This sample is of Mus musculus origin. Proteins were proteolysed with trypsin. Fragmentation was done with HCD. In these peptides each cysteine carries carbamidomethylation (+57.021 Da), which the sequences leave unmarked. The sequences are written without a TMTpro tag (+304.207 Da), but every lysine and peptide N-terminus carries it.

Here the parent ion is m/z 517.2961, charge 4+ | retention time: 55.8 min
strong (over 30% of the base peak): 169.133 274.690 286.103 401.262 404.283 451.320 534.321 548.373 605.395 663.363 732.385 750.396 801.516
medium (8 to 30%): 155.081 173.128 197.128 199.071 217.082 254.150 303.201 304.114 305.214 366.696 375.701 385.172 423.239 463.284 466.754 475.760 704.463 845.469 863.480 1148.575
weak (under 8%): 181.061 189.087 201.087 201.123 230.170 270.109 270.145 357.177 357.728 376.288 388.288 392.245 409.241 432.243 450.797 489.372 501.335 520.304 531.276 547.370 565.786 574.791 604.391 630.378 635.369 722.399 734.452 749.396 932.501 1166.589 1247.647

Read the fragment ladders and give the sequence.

The precursor has m/z 517.2961 and charge 4+, which gives a neutral mass of 2065.155 Da.

For the y series, read from the C-terminus and start from water plus a proton (19.018):
y1 451.320: +432.302 = K(+304.21)
y2 548.373: +97.053 = P
y3 605.395: +57.022 = G
y4 704.463: +99.068 = V
y5 801.516: +97.053 = P
Difference between MH+ and the last y ion: 1264.65 = unidentified residues

b ladder from the N-terminus, baseline proton = 1.007:
b1 392.245: +391.238 = S with the terminal +304.21
b2 463.284: +71.039 = A
b3 534.321: +71.037 = A
b4 663.363: +129.042 = E
b5 750.396: +87.033 = S
b6 863.480: +113.084 = L/I
b? 1166.589: +303.109 = unidentified residues

Between the cleavages of b 1166.589 and y 801.516, by the precursor mass: 99.06 = V

Result: SAAESL(303.109 Da)VPVGPK, incomplete where a mass is shown. Leu and Ile weigh the same, so both are written L.

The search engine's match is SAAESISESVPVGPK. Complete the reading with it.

The gap of 303.109 is SES, calculated 303.107.
The peptide's calculated mass is 2065.155 Da.

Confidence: secure
Ions assigned: {"605.395": "y3", "750.396": "b5", "548.373": "y2", "732.385": "b5-H2O", "274.690": "y2^2", "451.320": "y1", "801.516": "y5", "401.262": "y5^2", "663.363": "b4", "286.103": "internal-SES-H2O", "169.133": "internal-VP-CO", "534.321": "b3", "463.284": "b2", "863.480": "b6", "303.201": "y3^2", "197.128": "internal-VP", "254.150": "internal-PVG", "1148.575": "b9-H2O", "704.463": "y4", "217.082": "internal-ES", "305.214": "tag ion", "304.114": "internal-SES", "845.469": "b6-H2O", "173.128": "internal-SI-CO", "199.071": "internal-ES-H2O", "155.081": "internal-GP", "189.087": "internal-ES-CO", "1247.647": "b10-H2O", "392.245": "b1", "201.123": "internal-SI", "450.797": "y6^2", "635.369": "a4", "722.399": "a5", "1166.589": "b9", "201.087": "internal-AE", "932.501": "b7-H2O"}